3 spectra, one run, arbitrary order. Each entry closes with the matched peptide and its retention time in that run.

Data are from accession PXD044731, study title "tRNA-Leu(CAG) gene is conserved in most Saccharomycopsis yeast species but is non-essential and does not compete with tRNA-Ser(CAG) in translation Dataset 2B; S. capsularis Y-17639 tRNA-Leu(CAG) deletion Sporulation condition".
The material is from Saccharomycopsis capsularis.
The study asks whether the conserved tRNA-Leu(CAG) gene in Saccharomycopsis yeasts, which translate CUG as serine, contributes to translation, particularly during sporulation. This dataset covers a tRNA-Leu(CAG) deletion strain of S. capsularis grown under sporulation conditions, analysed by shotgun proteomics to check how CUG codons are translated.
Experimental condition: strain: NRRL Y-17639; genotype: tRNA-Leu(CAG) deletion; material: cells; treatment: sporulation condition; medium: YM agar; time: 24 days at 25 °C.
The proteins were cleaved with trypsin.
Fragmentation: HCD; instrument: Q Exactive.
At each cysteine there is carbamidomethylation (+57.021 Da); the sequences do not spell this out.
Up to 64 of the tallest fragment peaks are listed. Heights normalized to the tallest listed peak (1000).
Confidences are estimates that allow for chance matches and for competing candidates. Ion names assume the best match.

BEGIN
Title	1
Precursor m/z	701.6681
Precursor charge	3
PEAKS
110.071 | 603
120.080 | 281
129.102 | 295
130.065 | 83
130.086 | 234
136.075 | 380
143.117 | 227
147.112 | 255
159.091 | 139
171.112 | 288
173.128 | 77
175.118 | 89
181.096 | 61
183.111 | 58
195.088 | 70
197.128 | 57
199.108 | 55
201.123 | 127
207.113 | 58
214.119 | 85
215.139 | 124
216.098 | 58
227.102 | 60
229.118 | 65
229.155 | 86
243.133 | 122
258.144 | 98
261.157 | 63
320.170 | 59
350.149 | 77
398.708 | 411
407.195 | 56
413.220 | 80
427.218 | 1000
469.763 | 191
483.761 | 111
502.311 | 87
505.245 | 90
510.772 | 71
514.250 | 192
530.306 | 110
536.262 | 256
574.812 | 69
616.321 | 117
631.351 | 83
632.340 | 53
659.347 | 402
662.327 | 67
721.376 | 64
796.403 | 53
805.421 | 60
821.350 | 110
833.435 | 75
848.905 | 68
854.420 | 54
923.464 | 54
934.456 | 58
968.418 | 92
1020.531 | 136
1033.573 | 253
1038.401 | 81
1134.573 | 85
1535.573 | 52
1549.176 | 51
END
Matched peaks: {"110.071": "immonium H", "129.102": "y1-H2O", "130.086": "y1-NH3", "136.075": "immonium Y", "143.117": "int. GI-CO", "147.112": "y1", "159.091": "immonium W", "171.112": "int. GI", "173.128": "int. VT-CO", "183.111": "int. VT-H2O", "195.088": "int. HG", "201.123": "int. VT", "215.139": "int. IE-CO", "216.098": "int. TN", "243.133": "int. IE", "258.144": "y2-H2O", "320.170": "b2", "398.708": "b6(2+)", "407.195": "y3", "427.218": "b7(2+)", "483.761": "b8(2+)", "502.311": "a4", "530.306": "b4", "574.812": "b10-H2O(2+)", "631.351": "a5", "659.347": "b5", "796.403": "b6", "848.905": "b14(2+)"}
Assignment: RYPIEHGIVTNWDDMEK (very high)
RT: 84.8 min

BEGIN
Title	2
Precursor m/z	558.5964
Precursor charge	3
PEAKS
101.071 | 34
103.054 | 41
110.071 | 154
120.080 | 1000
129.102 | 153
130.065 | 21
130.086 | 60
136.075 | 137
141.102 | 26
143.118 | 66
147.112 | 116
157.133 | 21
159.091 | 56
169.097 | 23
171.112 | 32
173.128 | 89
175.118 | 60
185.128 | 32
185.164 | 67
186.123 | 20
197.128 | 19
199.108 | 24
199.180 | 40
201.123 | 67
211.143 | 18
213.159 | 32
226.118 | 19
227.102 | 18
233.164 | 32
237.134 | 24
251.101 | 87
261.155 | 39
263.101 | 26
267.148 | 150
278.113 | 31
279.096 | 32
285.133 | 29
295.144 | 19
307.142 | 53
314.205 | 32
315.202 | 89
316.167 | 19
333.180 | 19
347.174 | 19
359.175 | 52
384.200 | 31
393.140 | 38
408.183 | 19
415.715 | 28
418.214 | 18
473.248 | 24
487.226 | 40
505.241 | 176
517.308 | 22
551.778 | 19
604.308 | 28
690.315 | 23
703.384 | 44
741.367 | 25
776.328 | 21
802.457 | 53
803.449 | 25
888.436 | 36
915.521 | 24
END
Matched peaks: {"110.071": "immonium H", "120.080": "immonium F", "129.102": "y1-H2O", "130.086": "y1-NH3", "136.075": "immonium Y", "147.112": "y1", "171.112": "int. PT-CO", "197.128": "int. VP", "199.108": "int. PT", "237.134": "int. HV", "251.101": "int. DY-CO", "263.101": "int. FD", "267.148": "a2", "278.113": "int. YN", "279.096": "int. DY", "285.133": "int. FH", "295.144": "b2", "307.142": "y2", "384.200": "int. VFH", "393.140": "int. DYN", "487.226": "y4-H2O", "505.241": "y4", "604.308": "y5", "690.315": "y11(2+)", "741.367": "y6", "888.436": "y7"}
Assignment: FFDYNVFHVPTCK (very high)
RT: 111.8 min

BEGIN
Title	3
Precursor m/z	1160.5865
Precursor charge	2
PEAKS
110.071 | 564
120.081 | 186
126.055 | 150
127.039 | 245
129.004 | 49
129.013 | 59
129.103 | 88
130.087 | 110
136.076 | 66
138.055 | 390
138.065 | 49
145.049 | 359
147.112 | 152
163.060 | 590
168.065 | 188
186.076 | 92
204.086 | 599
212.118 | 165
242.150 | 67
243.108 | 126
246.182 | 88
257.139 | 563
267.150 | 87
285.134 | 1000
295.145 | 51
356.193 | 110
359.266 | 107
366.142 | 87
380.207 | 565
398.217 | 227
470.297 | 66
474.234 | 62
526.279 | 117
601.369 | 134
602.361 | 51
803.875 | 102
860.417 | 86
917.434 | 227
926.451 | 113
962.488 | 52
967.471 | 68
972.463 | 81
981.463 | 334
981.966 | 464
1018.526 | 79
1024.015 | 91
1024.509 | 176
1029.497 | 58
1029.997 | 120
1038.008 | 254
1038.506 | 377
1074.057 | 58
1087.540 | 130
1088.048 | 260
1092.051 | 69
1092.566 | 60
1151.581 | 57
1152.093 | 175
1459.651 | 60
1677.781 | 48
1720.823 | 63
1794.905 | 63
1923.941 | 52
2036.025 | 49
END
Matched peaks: {"110.071": "immonium H", "120.081": "immonium F", "129.103": "y1-H2O", "130.087": "y1-NH3", "147.112": "y1", "242.150": "int. IQ", "243.108": "int. NQ", "246.182": "y2", "257.139": "a2", "285.134": "b2", "356.193": "int. INQ", "359.266": "y3", "380.207": "b3-H2O", "398.217": "b3", "470.297": "y4-NH3", "526.279": "b4", "601.369": "y5", "803.875": "b14(2+)", "860.417": "b15(2+)", "917.434": "b16(2+)", "972.463": "b17-H2O(2+)", "981.463": "b17(2+)", "981.966": "b17(2+) isotope", "1018.526": "y18(2+)", "1029.497": "b18-NH3(2+)", "1029.997": "b18-NH3(2+) isotope", "1038.008": "b18(2+)", "1038.506": "b18(2+) isotope", "1087.540": "b19(2+)", "1088.048": "b19(2+) isotope", "1092.051": "y19(2+)", "1151.581": "precursor-H2O(2+)", "1152.093": "precursor-NH3(2+)", "1459.651": "b13", "1794.905": "y16", "2036.025": "y18"}
Assignment: HFIQGGSFGNREEFINQLVK (very high)
RT: 99.4 min